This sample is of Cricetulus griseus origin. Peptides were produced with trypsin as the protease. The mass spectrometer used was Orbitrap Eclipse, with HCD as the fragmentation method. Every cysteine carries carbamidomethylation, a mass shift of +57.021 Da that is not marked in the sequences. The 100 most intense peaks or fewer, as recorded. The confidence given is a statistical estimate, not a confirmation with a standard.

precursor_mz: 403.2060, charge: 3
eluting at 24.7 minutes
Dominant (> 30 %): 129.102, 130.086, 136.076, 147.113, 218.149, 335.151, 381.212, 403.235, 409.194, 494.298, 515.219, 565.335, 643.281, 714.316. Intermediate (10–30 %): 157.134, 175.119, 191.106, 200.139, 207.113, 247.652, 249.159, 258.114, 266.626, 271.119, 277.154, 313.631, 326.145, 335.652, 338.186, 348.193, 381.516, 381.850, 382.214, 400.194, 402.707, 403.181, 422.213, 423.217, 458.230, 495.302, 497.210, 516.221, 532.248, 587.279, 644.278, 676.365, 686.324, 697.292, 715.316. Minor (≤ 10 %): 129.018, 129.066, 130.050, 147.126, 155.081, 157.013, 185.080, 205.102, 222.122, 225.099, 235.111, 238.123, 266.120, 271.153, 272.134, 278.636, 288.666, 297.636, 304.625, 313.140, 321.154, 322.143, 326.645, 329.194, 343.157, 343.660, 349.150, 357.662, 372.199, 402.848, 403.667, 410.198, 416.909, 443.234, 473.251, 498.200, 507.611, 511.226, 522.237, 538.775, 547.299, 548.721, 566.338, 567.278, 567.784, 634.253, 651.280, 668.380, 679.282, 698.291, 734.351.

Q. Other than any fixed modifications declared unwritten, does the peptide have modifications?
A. No, there is none to report.

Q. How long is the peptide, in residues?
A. Number of residues: 11.

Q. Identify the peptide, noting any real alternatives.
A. GGREDQALYAK
Est. probability: 0.99

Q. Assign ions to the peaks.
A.
y3+: 381.21
y2+: 218.15
y1-H2O+: 129.10
y1+: 147.11
imm Y: 136.08
y4+: 494.30
b5+: 515.22
y5+: 565.34
b6+: 643.28
b7+: 714.32
y1-NH3+: 130.09
int LY: 277.15
y6-NH3+: 676.37
a7+: 686.32
b5++: 258.11
b5-H2O+: 497.21
y4+ 13C: 495.30
int ALY: 348.19
b7-NH3+: 697.29
b4+: 400.19
int LY-CO: 249.16
y2-H2O+: 200.14
b5+ 13C: 516.22
y3+ 13C: 382.21
y4++: 247.65
b7+ 13C: 715.32
b6-NH3++: 313.63
b7-NH3++: 349.15
y5+ 13C: 566.34
b6++: 322.14
b7++: 357.66
y9-NH3++: 538.78
y10-NH3++ 13C: 567.78
b3+: 271.15
y10-NH3++: 567.28
b5-NH3+: 498.20
b6-H2O++: 313.14
a4+: 372.20
b7-NH3+ 13C: 698.29

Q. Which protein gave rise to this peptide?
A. 2'-deoxynucleoside 5'-phosphate N-hydrolase 1 (Dnph1, G3HYT5), residues 20 to 30.

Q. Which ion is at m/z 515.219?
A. m/z 515.219: b5+, the first 5 residues (GGRED), charge 1+.

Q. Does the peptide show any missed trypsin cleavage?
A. Missed cleavage count: 1; located after R3.

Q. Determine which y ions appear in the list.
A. y1, y2, y3, y4 and y5.